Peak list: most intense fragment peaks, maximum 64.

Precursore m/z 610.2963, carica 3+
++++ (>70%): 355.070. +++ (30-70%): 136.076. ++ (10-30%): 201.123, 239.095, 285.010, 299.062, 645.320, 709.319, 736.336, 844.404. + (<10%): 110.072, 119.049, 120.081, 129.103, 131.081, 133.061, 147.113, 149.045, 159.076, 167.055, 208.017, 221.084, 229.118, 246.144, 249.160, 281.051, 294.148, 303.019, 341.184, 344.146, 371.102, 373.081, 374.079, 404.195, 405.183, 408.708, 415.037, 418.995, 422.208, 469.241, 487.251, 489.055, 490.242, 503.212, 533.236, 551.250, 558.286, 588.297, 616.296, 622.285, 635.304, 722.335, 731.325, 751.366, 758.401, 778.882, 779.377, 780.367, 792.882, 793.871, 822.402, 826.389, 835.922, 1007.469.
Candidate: VEGSKDDLYLSAEQM(+15.99)K
Estimated probability: 99%
Theoretical neutral mass: 1827.8560 Da
Precursor error: +6.0 ppm
Intensity explained: 39%
Backbone bonds with an ion: 11 of 15
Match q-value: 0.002
Assigned peaks: 129.103 [y1-H2O]; 136.076 [imm(Y)]; 147.113 [y1]; 201.123 [a2]; 229.118 [b2]; 294.148 [y2]; 344.146 [int. DDL]; 404.195 [y3-H2O]; 405.183 [y3-NH3]; 422.208 [y3]; 487.251 [y4-CH4SO]; 533.236 [y4-H2O]; 551.250 [y4]; 558.286 [y5-CH4SO]; 588.297 [a6]; 616.296 [b6]; 622.285 [y5]; 645.320 [y6-CH4SO]; 709.319 [y6]; 731.325 [b7]; 758.401 [y7-CH4SO]; 822.402 [y7]; 826.389 [b8-H2O]; 844.404 [b8]; 1007.469 [b9]

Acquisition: Proteins were digested with trypsin. Spectra were recorded on Q Exactive using HCD fragmentation.